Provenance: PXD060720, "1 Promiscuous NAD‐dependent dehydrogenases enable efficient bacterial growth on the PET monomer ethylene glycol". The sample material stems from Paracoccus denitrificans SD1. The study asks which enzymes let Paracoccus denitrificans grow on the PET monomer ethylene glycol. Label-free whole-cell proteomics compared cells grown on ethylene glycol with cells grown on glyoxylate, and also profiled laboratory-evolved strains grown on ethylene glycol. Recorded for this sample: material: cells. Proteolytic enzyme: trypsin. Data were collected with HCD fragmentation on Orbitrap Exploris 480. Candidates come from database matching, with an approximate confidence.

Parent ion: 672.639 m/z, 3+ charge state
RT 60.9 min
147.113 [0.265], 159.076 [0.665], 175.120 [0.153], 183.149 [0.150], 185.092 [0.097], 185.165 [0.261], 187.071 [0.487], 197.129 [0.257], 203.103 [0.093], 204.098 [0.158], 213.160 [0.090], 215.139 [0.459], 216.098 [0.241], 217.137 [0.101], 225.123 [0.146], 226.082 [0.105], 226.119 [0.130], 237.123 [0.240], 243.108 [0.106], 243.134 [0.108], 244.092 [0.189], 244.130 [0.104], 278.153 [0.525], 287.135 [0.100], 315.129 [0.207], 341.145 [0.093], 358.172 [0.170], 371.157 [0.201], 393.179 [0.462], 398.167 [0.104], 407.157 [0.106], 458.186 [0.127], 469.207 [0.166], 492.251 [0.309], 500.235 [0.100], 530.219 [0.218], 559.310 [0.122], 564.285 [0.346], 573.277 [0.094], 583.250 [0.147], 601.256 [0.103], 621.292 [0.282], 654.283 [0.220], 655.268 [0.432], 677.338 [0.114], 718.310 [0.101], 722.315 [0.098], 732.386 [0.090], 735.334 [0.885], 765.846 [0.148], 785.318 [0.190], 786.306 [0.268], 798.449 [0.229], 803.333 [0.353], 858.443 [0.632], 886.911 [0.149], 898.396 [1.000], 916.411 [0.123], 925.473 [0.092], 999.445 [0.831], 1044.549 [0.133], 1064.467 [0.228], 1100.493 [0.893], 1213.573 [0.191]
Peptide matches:
1. DAQNTAAMLTTYNEVDMK, near certain, 99%
Modified residues: none
Chemical formula: C83H134N22O32S2
Calculated monoisotopic mass: 2014.8976 Da
Cleavages seen: 14 of 17
Neutral mass: 2014.895 Da
Order taken from the database: D1-A2, N4-T5, A7-M8
Annotation: y1 at 147.113; a2 at 159.076; int. TT-H2O at 185.092; b2 at 187.071; int. LT-H2O at 197.129; int. TT at 203.103; int. LT at 215.139; int. NT at 216.098; int. NE-H2O at 226.082; int. TAA-H2O at 226.119; int. QN at 243.108; int. NE at 244.092; int. TAA at 244.130; y2 at 278.153; a3 at 287.135; b3 at 315.129; int. NTAA at 358.172; y3 at 393.179; int. YNE at 407.157; int. NEVD at 458.186; y4 at 492.251; b5 at 530.219; b6-H2O at 583.250; b6 at 601.256; y5 at 621.292; b7-H2O at 654.283; b7-NH3 at 655.268; y6-NH3 at 718.310; y6 at 735.334; b8-H2O at 785.318; b8-NH3 at 786.306; b8 at 803.333; y7 at 898.396; b9 at 916.411; y8 at 999.445; y9 at 1100.493; y10 at 1213.573